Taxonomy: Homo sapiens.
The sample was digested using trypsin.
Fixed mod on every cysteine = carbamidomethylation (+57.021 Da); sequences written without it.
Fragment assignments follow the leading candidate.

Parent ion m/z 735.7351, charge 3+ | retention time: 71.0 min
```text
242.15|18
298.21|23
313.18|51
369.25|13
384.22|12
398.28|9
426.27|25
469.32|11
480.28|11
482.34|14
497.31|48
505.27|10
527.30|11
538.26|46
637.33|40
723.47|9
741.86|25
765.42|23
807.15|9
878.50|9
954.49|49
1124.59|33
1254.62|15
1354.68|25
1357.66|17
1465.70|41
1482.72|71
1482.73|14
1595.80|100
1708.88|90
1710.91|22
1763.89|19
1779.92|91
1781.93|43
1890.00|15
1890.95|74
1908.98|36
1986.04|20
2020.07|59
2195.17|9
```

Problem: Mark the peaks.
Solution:
538.26,y4+
637.33,y5+ +V
765.42,y6+ +K
878.50,y7+ +L
505.27,y8++ +M
1124.59,y9+ +D
1354.68,y11+ +TE
1482.73,y12+ +Q
741.86,y12++
1595.80,y13+ +L
1708.88,y14+ +I
1779.92,y15+ +A
954.49,y16++ +Q
298.21,b3+ +ALL
426.27,b4+ +Q
497.31,b5+ +A
723.47,b7+ +IL
1465.70,y12-NH3+
1890.00,y16-H2O+
1890.95,y16-NH3+
480.28,b5-NH3+
398.28,a4+
242.15,LQ internal
313.18,LQA internal

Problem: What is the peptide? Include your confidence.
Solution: ALLQAILQTEDMLKVYEAR
Confidence: 99%

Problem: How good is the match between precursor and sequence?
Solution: m/z (calc) = 735.7364; error = -1.8 ppm.

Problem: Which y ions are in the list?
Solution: y4, y5, y6, y7, y8, y9, y11, y12, y13, y14, y15 and y16.